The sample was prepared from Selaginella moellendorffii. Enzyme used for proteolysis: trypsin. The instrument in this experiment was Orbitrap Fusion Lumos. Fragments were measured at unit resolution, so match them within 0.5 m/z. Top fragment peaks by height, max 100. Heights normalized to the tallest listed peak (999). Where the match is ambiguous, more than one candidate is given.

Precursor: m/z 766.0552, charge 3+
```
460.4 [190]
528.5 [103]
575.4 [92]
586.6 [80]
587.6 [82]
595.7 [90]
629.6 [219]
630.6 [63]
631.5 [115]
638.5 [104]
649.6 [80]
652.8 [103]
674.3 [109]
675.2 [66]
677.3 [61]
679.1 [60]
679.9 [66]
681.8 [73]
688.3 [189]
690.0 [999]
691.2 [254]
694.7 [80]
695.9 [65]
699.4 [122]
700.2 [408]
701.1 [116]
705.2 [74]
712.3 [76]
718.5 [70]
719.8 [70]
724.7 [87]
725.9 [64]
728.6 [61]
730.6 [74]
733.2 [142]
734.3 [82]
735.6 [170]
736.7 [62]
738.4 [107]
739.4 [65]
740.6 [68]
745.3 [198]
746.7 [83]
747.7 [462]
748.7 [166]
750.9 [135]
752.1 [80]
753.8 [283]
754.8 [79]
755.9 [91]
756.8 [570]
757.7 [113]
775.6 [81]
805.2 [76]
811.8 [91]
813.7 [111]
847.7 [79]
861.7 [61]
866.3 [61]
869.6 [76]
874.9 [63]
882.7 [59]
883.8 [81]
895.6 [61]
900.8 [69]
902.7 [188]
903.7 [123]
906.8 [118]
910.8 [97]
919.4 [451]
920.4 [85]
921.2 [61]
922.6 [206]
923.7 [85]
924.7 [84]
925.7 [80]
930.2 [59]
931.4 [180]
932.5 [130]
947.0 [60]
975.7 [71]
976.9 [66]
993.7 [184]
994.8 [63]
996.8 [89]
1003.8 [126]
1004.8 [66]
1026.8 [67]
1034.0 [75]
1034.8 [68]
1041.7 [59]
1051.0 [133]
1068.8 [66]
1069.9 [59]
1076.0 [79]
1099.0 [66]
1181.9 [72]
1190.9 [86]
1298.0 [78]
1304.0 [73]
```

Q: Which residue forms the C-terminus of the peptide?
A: Lysine, written K.

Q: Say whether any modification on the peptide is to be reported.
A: Yes: oxidation on M13.

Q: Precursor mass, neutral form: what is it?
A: Neutral mass: 2295.144 Da; formula: (m/z − 1.00728) × 3.

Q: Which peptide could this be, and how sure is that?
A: VPFLDKEFVDIAM[Oxidation]SIDPSEK, near certain

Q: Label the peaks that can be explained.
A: y4 at 460.4 | y5 at 575.4 | b11++ at 652.8 | y6 or b12++ at 688.3 | y7 at 775.6 | b14++ at 805.2 | b15++ at 861.7 | b16++ at 919.4 | y8 at 922.6 | y8 isotope at 923.7 | y9 at 993.7 | y9 isotope at 994.8 | b10 at 1190.9 | b11 at 1304.0

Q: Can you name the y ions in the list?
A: y4, y5, y7, y8 and y9.